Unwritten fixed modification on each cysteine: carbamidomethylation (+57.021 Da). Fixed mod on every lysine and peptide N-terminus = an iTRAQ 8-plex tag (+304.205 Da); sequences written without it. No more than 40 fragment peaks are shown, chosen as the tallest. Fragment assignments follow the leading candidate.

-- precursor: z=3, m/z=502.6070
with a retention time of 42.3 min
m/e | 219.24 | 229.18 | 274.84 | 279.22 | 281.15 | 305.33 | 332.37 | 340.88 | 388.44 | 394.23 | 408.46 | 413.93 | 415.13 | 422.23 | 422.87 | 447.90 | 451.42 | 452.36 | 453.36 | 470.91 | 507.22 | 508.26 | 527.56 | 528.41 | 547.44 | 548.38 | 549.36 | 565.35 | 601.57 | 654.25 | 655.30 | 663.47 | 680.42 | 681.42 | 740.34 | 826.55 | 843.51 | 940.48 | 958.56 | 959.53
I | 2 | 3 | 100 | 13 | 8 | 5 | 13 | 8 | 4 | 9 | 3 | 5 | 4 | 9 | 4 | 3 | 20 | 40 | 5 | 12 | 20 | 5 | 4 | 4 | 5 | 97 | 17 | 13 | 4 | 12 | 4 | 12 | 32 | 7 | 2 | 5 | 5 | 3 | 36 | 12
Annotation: {"451.42": "y1 +K", "548.38": "y2 +P", "274.84": "y2^2", "663.47": "y3 +D", "332.37": "y3^2", "826.55": "y4 +Y", "452.36": "b1 +M[Oxidation]", "565.35": "b2 +L", "680.42": "b3 +D", "340.88": "b3^2", "843.51": "b4 +Y", "422.23": "b4^2", "958.56": "b5 +D", "547.44": "b2-H2O", "940.48": "b5-H2O", "470.91": "b5-H2O^2", "453.36": "b1 iso1", "549.36": "y2 iso1", "681.42": "b3 iso1", "959.53": "b5 iso1"}
Match: M[Oxidation]LDYDPK
Conf.: 0.99
Molecular formula: C53[13C]14H108N14[15N]2O20S; Precursor mass error: -4.3 ppm; Share of listed intensity explained: 79%; Cleavages seen: 6 of 6; Source protein: Dual specificity tyrosine-phosphorylation-regulated kinase 1A (Dyrk1a, Q63470); Residues: 459-465; Precursor neutral mass: 1504.799 Da

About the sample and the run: Sample from Rattus rattus. enzyme=trypsin. Run on LTQ Orbitrap Velos, fragmented with CID. MS2 resolution: low (0.5 m/z tolerance).